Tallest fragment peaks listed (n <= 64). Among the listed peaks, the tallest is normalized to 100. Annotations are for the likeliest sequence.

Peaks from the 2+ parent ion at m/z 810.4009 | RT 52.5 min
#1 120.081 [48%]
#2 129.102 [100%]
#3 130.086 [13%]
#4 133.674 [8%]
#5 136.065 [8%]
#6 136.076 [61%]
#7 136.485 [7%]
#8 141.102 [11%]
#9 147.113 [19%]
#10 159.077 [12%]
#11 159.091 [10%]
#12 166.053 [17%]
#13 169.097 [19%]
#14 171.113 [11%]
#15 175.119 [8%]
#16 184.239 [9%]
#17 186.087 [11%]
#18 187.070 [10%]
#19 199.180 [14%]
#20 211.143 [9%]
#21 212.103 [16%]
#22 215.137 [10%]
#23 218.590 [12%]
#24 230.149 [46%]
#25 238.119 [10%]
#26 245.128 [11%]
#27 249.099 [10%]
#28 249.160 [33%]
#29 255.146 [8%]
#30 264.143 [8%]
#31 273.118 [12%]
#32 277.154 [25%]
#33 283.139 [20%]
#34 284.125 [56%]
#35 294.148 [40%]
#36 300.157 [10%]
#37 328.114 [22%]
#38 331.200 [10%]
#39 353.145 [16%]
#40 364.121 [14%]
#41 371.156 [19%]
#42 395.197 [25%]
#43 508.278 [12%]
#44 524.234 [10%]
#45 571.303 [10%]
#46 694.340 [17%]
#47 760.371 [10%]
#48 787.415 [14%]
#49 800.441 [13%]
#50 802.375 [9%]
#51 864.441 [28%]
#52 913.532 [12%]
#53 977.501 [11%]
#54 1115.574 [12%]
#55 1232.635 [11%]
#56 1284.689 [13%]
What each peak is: 166.053 -> y1+, 294.148 -> y2+, 395.197 -> y3+, 508.278 -> y4+, 694.340 -> y6+, 864.441 -> y8+, 159.077 -> b2+, 273.118 -> b3+, 230.149 -> y2-CH4SO+, 913.532 -> y9-CH4SO+, 353.145 -> b4-NH3+, 245.128 -> a3+
Proposed peptide: ASNPADSLGLGELTKM[Oxidation], probability 0.99
Calculated mass: 1618.7872 Da | Bond coverage: 8 of 15 | Protein: Uncharacterized protein (NFIA_011830, A1D251) | Order not shown by the fragments: A1-S2, P4-L8, G9-L10, G11-E12

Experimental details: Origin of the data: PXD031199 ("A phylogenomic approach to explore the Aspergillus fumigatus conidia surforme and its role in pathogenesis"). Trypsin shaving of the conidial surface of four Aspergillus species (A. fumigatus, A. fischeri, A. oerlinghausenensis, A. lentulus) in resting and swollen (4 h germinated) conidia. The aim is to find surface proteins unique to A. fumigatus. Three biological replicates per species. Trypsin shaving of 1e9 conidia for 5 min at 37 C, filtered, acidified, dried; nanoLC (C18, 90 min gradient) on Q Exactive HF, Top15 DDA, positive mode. Sample conditions: material: conidial surface peptides (trypsin shaving); medium: potato dextrose agar. The proteins had been digested by trypsin. Spectra from Q Exactive HF.